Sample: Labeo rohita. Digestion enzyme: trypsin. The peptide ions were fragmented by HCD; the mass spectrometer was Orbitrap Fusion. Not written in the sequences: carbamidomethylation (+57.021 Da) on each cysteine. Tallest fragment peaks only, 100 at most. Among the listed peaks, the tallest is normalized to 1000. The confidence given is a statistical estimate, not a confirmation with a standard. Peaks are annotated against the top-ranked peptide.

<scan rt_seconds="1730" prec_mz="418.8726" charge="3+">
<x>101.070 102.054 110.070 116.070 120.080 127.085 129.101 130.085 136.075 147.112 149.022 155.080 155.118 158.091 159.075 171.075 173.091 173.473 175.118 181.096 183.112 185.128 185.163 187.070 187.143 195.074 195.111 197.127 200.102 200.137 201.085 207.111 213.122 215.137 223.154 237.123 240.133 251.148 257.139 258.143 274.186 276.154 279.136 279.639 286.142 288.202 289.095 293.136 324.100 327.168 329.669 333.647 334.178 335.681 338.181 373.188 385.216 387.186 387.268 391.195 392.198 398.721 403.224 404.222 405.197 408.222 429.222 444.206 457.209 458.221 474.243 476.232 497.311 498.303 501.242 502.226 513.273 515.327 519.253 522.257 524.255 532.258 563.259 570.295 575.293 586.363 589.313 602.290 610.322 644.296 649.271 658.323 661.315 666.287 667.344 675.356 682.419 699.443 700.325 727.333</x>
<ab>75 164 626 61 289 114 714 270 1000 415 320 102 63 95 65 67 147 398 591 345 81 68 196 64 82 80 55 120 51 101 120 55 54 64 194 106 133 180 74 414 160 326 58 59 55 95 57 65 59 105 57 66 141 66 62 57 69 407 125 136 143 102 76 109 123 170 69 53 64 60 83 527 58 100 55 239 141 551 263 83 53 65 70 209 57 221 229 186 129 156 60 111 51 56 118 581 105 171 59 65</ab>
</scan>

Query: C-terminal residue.
Lysine (K).

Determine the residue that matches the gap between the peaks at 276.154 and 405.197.
Gap of 129.043 observed, consistent with residue mass 129.043 for glutamate (E).

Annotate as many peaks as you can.
y1 +K (147.112); y2 +E (276.154); y3 +E (405.197); y4 +A (476.232); y5 +L (589.313); b3 +KFD (391.195); b4 +Q (519.253); b5 +M(+15.99) (666.287); b5++ (333.647); y1-H2O (129.101); y1-NH3 (130.085); y2-H2O (258.143); y3-H2O (387.186); y4-H2O (458.221); b3-H2O (373.188); b4-H2O (501.242); b4-NH3 (502.226); b5-CH4SO (602.290); imm(Q) (101.070); imm(E) (102.054); imm(F) (120.080)

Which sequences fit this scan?
KFDQM(+15.99)LAEEK (almost certain, 99%)

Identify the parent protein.
Myosin-9 (H4Q32_011762, A0ABQ8ML25), residues 1414 to 1423; it is shared, with other genes numbering 3.

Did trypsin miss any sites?
1 (after K1).

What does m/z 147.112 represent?
The identity of the m/z 147.112 peak is y1: the last residue (K), charge 1+.